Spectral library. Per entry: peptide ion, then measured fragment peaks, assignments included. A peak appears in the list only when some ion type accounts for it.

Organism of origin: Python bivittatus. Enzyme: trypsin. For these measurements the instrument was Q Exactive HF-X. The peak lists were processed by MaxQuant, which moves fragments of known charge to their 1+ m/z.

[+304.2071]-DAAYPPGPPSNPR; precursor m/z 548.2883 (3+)
- 136.0757(426) (imm(Y))
- 155.0815(97) (internal PG)
- 158.0924(12) (y_1-NH3)
- 167.1179(24) (internal PP-CO)
- 175.1190(54) (y_1)
- 195.1129(44) (internal PP)
- 252.1343(86) (internal PPG)
- 255.1453(41) (y_2-NH3)
- 272.1718(51) (y_2)
- 305.2144(92) (cleaved tag)
- 349.1868(16) (internal PPGP)
- 369.1885(22) (y_3-NH3)
- 386.2147(12) (y_3)
- 396.1875(27) (internal PPSN)
- 420.2415(168) (b_1)
- 463.2834(32) (a_2)
- 473.2468(28) (y_4)
- 491.2787(291) (b_2)
- 534.3209(135) (a_3)
- 550.2630(30) (internal PGPPSN)
- 553.2738(13) (y_5-NH3)
- 562.3159(831) (b_3)
- 570.2996(278) (y_5)
- 650.3255(37) (y_6-NH3)
- 667.3520(544) (y_6)
- 697.3845(211) (a_4)
- 707.3433(17) (y_7-NH3)
- 724.3741(303) (y_7)
- 725.3788(516) (b_4)
- 804.3998(30) (y_8-NH3)
- 821.4268(999) (y_8)
- 918.4791(426) (y_9)
ID confidence: almost certain, 99%

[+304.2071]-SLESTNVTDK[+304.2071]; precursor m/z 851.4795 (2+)
- 305.2140(96) (cleaved tag)
- 364.2510(17) (a_1)
- 392.2460(125) (b_1)
- 451.3196(297) (y_1)
- 477.3348(21) (a_2)
- 487.3195(17) (b_2-H2O)
- 505.3302(69) (b_2)
- 566.3465(79) (y_2)
- 606.3777(26) (a_3)
- 634.3729(145) (b_3)
- 667.3944(155) (y_3)
- 721.4049(55) (b_4)
- 766.4627(51) (y_4)
- 794.4576(12) (a_5)
- 804.4411(18) (b_5-H2O)
- 822.4527(49) (b_5)
- 880.5048(54) (y_5)
- 908.5034(13) (a_6)
- 918.4834(15) (b_6-H2O)
- 936.4946(116) (b_6)
- 981.5529(36) (y_6)
- 1007.5681(23) (a_7)
- 1035.5626(112) (b_7)
- 1068.5844(75) (y_7)
- 1136.6108(38) (b_8)
- 1197.6273(38) (y_8)
- 1251.6370(136) (b_9)
- 1310.7155(29) (y_9)
- 1701.9495(999) (precursor)
ID confidence: almost certain, 99%

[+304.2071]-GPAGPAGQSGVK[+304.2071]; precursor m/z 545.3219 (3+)
- 141.1022(39) (internal PA-CO)
- 155.0815(37) (internal GP)
- 158.0924(14) (internal GQ-CO)
- 169.0972(47) (internal PA)
- 186.0874(47) (internal GQ)
- 226.1186(52) (internal PAG)
- 255.1089(20) (internal GQS-H2O)
- 273.1195(17) (internal GQS)
- 305.2144(71) (cleaved tag)
- 354.1773(35) (internal PAGQ)
- 362.2361(129) (b_1)
- 451.3201(443) (y_1)
- 502.3310(72) (a_3)
- 530.3260(229) (b_3)
- 550.3888(98) (y_2)
- 559.3530(22) (a_4)
- 587.3475(999) (b_4)
- 607.4102(180) (y_3)
- 676.4334(12) (y_4-H2O)
- 684.3997(131) (b_5)
- 694.4423(168) (y_4)
- 727.4427(54) (a_6)
- 737.4258(14) (b_6-H2O)
- 755.4372(163) (b_6)
- 804.4897(22) (y_5-H2O)
- 805.4756(18) (y_5-NH3)
- 812.4588(87) (b_7)
- 879.5228(19) (y_6)
- 940.5168(11) (b_8)
ID confidence: almost certain, 99%

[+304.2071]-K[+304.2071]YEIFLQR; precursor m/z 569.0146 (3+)
- 112.0872(46) (imm(R-NH3))
- 120.0811(169) (imm(F))
- 158.0925(58) (y_1-NH3)
- 175.1190(437) (y_1)
- 286.1512(95) (y_2-NH3)
- 303.1775(38) (y_2)
- 305.2142(118) (cleaved tag)
- 416.2611(57) (y_3)
- 563.3292(117) (y_4)
- 676.4147(203) (y_5)
- 737.5151(81) (b_1)
- 805.4554(63) (y_6)
- 968.5195(201) (y_7)
- 1029.6221(383) (b_3)
- 1114.7120(68) (a_4)
- 1142.7061(402) (b_4)
- 1261.7777(103) (a_5)
- 1289.7748(312) (b_5)
- 1705.0283(999) (precursor)
ID confidence: almost certain, 99%

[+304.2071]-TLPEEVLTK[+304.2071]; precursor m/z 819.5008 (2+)
- 227.1029(22) (internal PE)
- 305.2144(158) (cleaved tag)
- 356.1451(56) (internal PEE)
- 378.2673(40) (a_1)
- 406.2621(417) (b_1)
- 451.3200(284) (y_1)
- 455.2138(50) (internal PEEV)
- 491.3513(84) (a_2)
- 501.3358(81) (b_2-H2O)
- 519.3462(421) (b_2)
- 552.3678(224) (y_2)
- 568.2969(36) (internal PEEVL)
- 665.4515(208) (y_3)
- 717.4437(23) (a_4)
- 745.4404(89) (b_4)
- 764.5204(97) (y_4)
- 846.4924(19) (a_5)
- 874.4846(194) (b_5)
- 893.5628(78) (y_5)
- 945.5596(28) (a_6)
- 973.5530(163) (b_6)
- 1022.6046(21) (y_6)
- 1086.6373(145) (b_7)
- 1101.6486(30) (y_7-H2O)
- 1119.6580(410) (y_7)
- 1169.6772(28) (b_8-H2O)
- 1187.6854(58) (b_8)
- 1232.7441(88) (y_8)
- 1637.9989(999) (precursor)
ID confidence: almost certain, 99%